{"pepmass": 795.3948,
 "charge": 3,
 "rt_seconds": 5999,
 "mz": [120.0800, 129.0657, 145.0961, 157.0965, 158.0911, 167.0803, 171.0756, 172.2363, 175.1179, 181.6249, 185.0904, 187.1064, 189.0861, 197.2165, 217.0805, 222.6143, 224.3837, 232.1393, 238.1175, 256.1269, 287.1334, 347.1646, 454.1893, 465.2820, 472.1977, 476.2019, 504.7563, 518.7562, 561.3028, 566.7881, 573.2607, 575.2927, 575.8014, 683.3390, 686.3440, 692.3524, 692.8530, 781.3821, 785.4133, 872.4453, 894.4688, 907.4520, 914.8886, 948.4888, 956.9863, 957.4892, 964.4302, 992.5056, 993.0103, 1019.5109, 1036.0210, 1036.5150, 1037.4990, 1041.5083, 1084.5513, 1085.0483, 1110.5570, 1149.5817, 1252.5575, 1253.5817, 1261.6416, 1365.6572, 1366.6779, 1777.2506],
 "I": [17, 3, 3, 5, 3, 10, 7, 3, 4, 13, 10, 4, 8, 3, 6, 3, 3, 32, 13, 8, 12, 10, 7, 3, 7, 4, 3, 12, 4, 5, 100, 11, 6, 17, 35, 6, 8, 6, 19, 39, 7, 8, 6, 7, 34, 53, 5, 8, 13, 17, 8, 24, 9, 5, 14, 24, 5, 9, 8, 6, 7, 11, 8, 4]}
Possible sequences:
1. TDPSAPSRPVDELFSVIPEDGR (0.99)
PTMs: none
Elemental formula: C103H162N28O37
Matched intensity: 72%
Backbone bonds with an ion: 14 of 21
Order not shown by the fragments: T1-D2, P6-V10, E12-L13, P18-E19
Ions assigned:
| m/z | ion |
|---|---|
| 120.0800 | F immonium |
| 157.0965 | int PS-CO |
| 158.0911 | y1-NH3 |
| 167.0803 | int PS-H2O |
| 175.1179 | y1 |
| 185.0904 | int PS |
| 187.1064 | int SV |
| 189.0861 | a2 |
| 217.0805 | b2 |
| 232.1393 | y2 |
| 238.1175 | int PSA-H2O |
| 256.1269 | int PSA |
| 287.1334 | y5++ |
| 347.1646 | y3 |
| 454.1893 | b5-H2O |
| 472.1977 | b5 |
| 504.7563 | b10++ |
| 573.2607 | y5 |
| 683.3390 | b13++ |
| 686.3440 | y6 |
| 785.4133 | y7 |
| 872.4453 | y8 |
| 956.9863 | y17++ |
| 957.4892 | y17++ 13C |
| 992.5056 | y18++ |
| 993.0103 | y18++ 13C |
| 1019.5109 | y9 |
| 1036.0210 | y19++ |
| 1084.5513 | y20++ |
| 1085.0483 | y20++ 13C |
| 1261.6416 | y11 |
| 1365.6572 | b13 |

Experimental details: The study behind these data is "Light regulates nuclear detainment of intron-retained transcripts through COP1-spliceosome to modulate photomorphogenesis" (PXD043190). Material from Arabidopsis thaliana was analysed. Recorded for this sample: genotype: DCS2 overexpression (YFP tag); treatment: immunoprecipitation bait DCS2 (YFP tag). The protease here was trypsin. MS2 spectra: HCD, acquired on Orbitrap Fusion.